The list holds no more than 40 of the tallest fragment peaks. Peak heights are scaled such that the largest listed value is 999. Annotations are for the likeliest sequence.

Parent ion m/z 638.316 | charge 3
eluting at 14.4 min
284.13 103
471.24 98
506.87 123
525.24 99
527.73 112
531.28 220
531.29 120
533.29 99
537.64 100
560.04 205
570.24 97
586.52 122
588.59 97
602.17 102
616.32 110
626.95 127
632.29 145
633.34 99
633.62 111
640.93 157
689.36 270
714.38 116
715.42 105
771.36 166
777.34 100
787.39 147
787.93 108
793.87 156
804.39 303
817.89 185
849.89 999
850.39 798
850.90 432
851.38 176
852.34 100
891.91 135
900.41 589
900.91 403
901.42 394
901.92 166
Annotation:
ion	m/z
y5	531.28
y6	632.29
y7	689.36
y8	804.39
y13++	771.36
y15++	849.89
y16++	900.41
b6	714.38
y8-NH3	787.39
b3-H2O	284.13
Suggested sequence: ITSAK[GG]VM[Oxidation]M[Oxidation]TDGTPSLSK, firm
Formula: C78H137N21O30S2
Intensity explained: 37%
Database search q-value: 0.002
From protein: Polyadenylate-binding protein (PABP1D, A0AA51UD16)
Neutral mass: 1911.926 Da

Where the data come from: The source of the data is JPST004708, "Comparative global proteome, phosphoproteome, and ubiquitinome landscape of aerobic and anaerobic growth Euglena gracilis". Biological source: Euglena gracilis. Enzymatic digestion was performed using trypsin. Fragment tolerance: 0.5 m/z.